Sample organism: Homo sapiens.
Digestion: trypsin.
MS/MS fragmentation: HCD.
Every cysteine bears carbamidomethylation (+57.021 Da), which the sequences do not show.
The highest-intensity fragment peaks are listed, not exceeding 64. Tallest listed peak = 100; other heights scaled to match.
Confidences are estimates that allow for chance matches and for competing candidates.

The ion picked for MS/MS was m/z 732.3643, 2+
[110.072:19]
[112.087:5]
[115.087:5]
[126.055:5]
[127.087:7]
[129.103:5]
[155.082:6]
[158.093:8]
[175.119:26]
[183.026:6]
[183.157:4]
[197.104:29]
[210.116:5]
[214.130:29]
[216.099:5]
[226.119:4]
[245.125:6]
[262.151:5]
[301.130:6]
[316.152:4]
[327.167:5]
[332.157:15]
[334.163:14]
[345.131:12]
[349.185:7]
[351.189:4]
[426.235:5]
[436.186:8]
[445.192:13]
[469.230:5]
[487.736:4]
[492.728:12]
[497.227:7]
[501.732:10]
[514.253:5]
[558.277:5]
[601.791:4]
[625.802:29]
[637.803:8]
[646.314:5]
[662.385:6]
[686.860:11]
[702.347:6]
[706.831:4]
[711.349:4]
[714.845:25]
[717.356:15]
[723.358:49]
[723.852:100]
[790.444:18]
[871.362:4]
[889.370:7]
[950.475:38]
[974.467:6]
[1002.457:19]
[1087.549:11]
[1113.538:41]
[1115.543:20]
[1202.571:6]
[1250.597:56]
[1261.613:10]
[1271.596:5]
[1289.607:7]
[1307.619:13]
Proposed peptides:
1. GRHYCGASLISSR: high, 99%
PTMs: only the fixed ones | Precursor error: +2.8 ppm | Explained intensity: 79% | From protein: Transmembrane protease serine 11B (TMPRSS11B, Q86T26) | Residues: 206-218 | Taxon: Homo sapiens | Neutral mass: 1462.714 Da
Fragment annotation:
| m/z | ion |
|---|---|
| 110.072 | imm. H |
| 112.087 | imm. R-NH3 |
| 158.093 | y1-NH3 |
| 175.119 | y1 |
| 197.104 | b2-NH3 |
| 214.130 | b2 |
| 216.099 | int. GAS |
| 245.125 | y2-NH3 |
| 262.151 | y2 |
| 301.130 | int. HY |
| 332.157 | y3-NH3 |
| 334.163 | b3-NH3 |
| 349.185 | y3 |
| 351.189 | b3 |
| 436.186 | b8-H2O++ |
| 445.192 | b8++ |
| 492.728 | b9-H2O++ |
| 497.227 | b4-NH3 |
| 501.732 | b9++ |
| 514.253 | b4 |
| 558.277 | b10++ |
| 601.791 | b11++ |
| 625.802 | y11++ |
| 662.385 | y6 |
| 723.358 | prec-H2O++ |
| 723.852 | prec-NH3++ |
| 790.444 | y8 |
| 871.362 | b8-H2O |
| 889.370 | b8 |
| 950.475 | y9 |
| 974.467 | a9 |
| 1002.457 | b9 |
| 1087.549 | a10 |
| 1113.538 | y10 |
| 1115.543 | b10 |
| 1202.571 | b11 |
| 1250.597 | y11 |
| 1261.613 | a12 |
| 1271.596 | b12-H2O |
| 1289.607 | b12 |